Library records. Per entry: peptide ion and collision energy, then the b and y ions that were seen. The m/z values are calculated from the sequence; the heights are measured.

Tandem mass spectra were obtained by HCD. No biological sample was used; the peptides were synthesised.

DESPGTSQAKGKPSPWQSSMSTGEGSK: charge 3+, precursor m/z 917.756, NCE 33
1750.807 | 6 = y17; 1565.690 | 29 = y15; 1468.637 | 7 = y14; 1381.605 | 27 = y13; 1370.655 | 8 = b14; 1284.552 | 15 = y12
1254.095 | 9 = y25^2; 1210.579 | 33 = y24^2; 1186.570 | 12 = b12; 1162.053 | 16 = y23^2; 1098.473 | 38 = y11; 1083.018 | 20 = y21^2
975.473 | 25 = y19^2; 970.415 | 75 = y10; 939.954 | 24 = y18^2; 883.383 | 33 = y9; 875.907 | 16 = y17^2; 796.351 | 20 = y8
783.349 | 31 = y15^2; 691.306 | 39 = y13^2; 665.310 | 35 = y7; 587.231 | 6 = b6; 578.278 | 18 = y6; 477.230 | 29 = y5
420.209 | 9 = y4; 332.109 | 30 = b3; 291.166 | 46 = y3; 245.077 | 100 = b2; 234.145 | 13 = y2; 147.113 | 16 = y1

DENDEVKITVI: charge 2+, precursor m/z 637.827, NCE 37
1143.553 | 2 = b10; 1044.484 | 16 = b9; 1030.578 | 2 = y9; 943.437 | 20 = b8; 916.535 | 2 = y8; 830.353 | 5 = b7
702.258 | 30 = b6; 672.465 | 9 = y6; 603.189 | 45 = b5; 573.397 | 22 = y5; 522.746 | 2 = b9^2; 474.147 | 32 = b4
445.302 | 2 = y4; 359.120 | 59 = b3; 332.218 | 3 = y3; 245.077 | 100 = b2; 231.170 | 49 = y2; 132.102 | 80 = y1

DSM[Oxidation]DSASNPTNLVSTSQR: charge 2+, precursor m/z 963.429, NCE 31
1576.756 | 4 = y15; 1461.729 | 7 = y14; 1374.697 | 12 = y13; 1348.568 | 1 = b13; 1303.660 | 34 = y12; 1249.500 | 3 = b12
1216.628 | 23 = y11; 1102.585 | 100 = y10; 1005.532 | 5 = y9; 904.485 | 11 = y8; 824.273 | 3 = b8; 790.442 | 13 = y7
710.230 | 5 = b7; 677.358 | 25 = y6; 623.198 | 8 = b6; 578.289 | 62 = y5; 552.161 | 10 = b5; 491.257 | 11 = y4
465.129 | 10 = b4; 390.210 | 14 = y3; 350.102 | 14 = b3; 303.178 | 5 = y2; 203.066 | 2 = b2; 175.119 | 9 = y1

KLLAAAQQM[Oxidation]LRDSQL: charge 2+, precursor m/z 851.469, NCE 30
1460.753 | 32 = y13; 1347.669 | 51 = y12; 1276.631 | 72 = y11; 1205.594 | 98 = y10; 1134.557 | 64 = y9; 1006.499 | 76 = y8
878.440 | 36 = y7; 785.922 | 100 = b14^2; 731.405 | 27 = y6; 721.893 | 31 = b13^2; 696.440 | 29 = b7; 678.377 | 29 = b12^2
620.863 | 24 = b11^2; 618.321 | 64 = y5; 568.382 | 48 = b6; 497.345 | 84 = b5; 426.307 | 80 = b4; 355.270 | 67 = b3
242.186 | 47 = b2; 132.102 | 22 = y1

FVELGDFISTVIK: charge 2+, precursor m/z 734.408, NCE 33
1221.672 | 65 = y11; 1092.630 | 50 = y10; 979.546 | 90 = y9; 922.524 | 15 = y8; 807.497 | 25 = y7; 660.429 | 18 = y6
547.345 | 36 = y5; 546.292 | 4 = b5; 490.277 | 3 = y9^2; 489.271 | 6 = b4; 460.313 | 9 = y4; 376.187 | 69 = b3
359.265 | 6 = y3; 260.197 | 12 = y2; 247.144 | 100 = b2; 147.113 | 14 = y1

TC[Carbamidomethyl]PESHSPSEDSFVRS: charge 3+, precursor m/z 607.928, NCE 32
1334.597 | 4 = y12; 1247.565 | 3 = y11; 1110.506 | 29 = y10; 1023.474 | 64 = y9; 926.421 | 9 = y8; 860.865 | 2 = y15^2
839.389 | 6 = y7; 799.304 | 1 = b7; 780.850 | 100 = y14^2; 732.323 | 6 = y13^2; 710.347 | 12 = y6; 667.802 | 16 = y12^2
624.286 | 10 = y11^2; 595.320 | 21 = y5; 555.757 | 2 = y10^2; 512.241 | 8 = y9^2; 508.288 | 5 = y4; 400.156 | 1 = b7^2
361.219 | 4 = y3; 356.640 | 1 = b6^2; 262.151 | 3 = y2; 262.086 | 43 = b2

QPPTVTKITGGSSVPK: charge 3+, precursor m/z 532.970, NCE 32
1074.615 | 9 = y11; 973.568 | 7 = y10; 845.473 | 36 = y9; 732.389 | 70 = y8; 686.396 | 69 = y14^2; 637.869 | 22 = y13^2
631.341 | 46 = y7; 587.346 | 14 = y12^2; 574.320 | 7 = y6; 537.811 | 19 = y11^2; 487.287 | 7 = y10^2; 430.266 | 2 = y4
366.698 | 3 = y8^2; 343.234 | 5 = y3; 244.166 | 100 = y2; 147.113 | 14 = y1

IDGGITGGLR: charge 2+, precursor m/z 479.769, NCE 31
845.448 | 89 = y9; 730.421 | 100 = y8; 673.399 | 11 = y7; 616.378 | 13 = y6; 503.294 | 65 = y5; 456.245 | 1 = b5
402.246 | 17 = y4; 345.224 | 2 = y3; 343.161 | 12 = b4; 288.203 | 1 = y2; 286.140 | 4 = b3; 252.150 | 1 = y5^2
229.118 | 25 = b2; 175.119 | 6 = y1

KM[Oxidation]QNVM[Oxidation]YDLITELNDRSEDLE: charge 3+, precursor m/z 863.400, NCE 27
1320.591 | 56 = y11; 1268.601 | 18 = b10; 1221.070 | 18 = b20^2; 1219.544 | 27 = y10; 1164.528 | 94 = b19^2; 1155.517 | 55 = b9
1107.014 | 29 = b18^2; 1090.501 | 48 = y9; 1042.433 | 55 = b8; 977.417 | 67 = y8; 764.343 | 28 = b6; 685.328 | 28 = b11^2
634.804 | 21 = b10^2; 617.308 | 20 = b5; 578.262 | 56 = b9^2; 521.720 | 50 = b8^2; 382.675 | 13 = b6^2; 376.171 | 14 = y3
261.145 | 51 = y2; 148.060 | 100 = y1

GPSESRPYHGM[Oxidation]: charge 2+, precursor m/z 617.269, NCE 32
1079.458 | 30 = y9; 1011.464 | 74 = b9; 874.405 | 69 = b8; 863.383 | 41 = y7; 620.250 | 43 = y5; 614.289 | 55 = b6
588.759 | 33 = y10^2; 534.747 | 89 = b10^2; 506.236 | 100 = b9^2; 360.134 | 49 = y3; 223.075 | 63 = y2; 166.053 | 37 = y1
155.081 | 32 = b2

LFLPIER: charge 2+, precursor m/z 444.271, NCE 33
774.451 | 17 = y6; 627.382 | 55 = y5; 514.298 | 100 = y4; 417.246 | 4 = y3; 314.195 | 5 = y5^2; 304.162 | 2 = y2
261.160 | 52 = b2; 257.653 | 21 = y4^2; 175.119 | 12 = y1